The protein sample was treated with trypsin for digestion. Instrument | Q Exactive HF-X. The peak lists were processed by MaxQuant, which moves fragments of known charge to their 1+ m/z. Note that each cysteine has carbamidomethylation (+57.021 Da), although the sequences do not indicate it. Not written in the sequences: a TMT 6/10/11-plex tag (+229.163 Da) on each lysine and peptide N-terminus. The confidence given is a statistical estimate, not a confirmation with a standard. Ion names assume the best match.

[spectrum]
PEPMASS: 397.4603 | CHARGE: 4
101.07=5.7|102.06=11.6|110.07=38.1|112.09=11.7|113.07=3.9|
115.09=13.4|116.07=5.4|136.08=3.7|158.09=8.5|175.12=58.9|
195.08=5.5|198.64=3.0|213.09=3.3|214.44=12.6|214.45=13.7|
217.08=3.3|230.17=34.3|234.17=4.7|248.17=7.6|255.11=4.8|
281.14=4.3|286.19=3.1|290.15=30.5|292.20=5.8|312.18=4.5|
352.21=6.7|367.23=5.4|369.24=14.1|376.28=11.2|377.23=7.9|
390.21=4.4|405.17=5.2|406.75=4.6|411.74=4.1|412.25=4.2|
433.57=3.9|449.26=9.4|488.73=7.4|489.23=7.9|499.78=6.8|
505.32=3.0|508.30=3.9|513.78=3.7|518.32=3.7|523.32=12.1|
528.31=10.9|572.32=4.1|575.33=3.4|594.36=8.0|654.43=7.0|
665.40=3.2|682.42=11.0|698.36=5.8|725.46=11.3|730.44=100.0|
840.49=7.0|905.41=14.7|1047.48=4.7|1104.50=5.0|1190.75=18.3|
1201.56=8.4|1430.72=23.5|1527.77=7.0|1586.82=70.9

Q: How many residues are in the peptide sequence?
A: Length: 13 residues.

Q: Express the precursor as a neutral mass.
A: 1585.812 Da; that is (m/z − 1.00728) times 4.

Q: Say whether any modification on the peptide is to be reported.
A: No modifications to list.

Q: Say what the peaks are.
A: 175.12 [y1 +R], 290.15 [y2 +D], 405.17 [y3 +D], 281.14 [y4++ +R], 905.41 [y8], 488.73 [y9++ +A], 1047.48 [y10 +A], 1104.50 [y11 +G], 1201.56 [y12 +P], 682.42 [b5], 377.23 [b6++ +A], 840.49 [b7 +S], 449.26 [b8++ +G], 513.78 [b9++ +E], 158.09 [y1-NH3], 523.32 [b3-NH3], 594.36 [b4-NH3], 665.40 [b5-NH3], 411.74 [b7-H2O++], 654.43 [a5], 1586.82 [parent], 102.06 [immonium E], 112.09 [immonium R-NH3], 230.17 [whole tag], 412.25 [b7-H2O++ isotope], 489.23 [y9++ isotope]

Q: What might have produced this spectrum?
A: RPGAAASGERDDR (99%)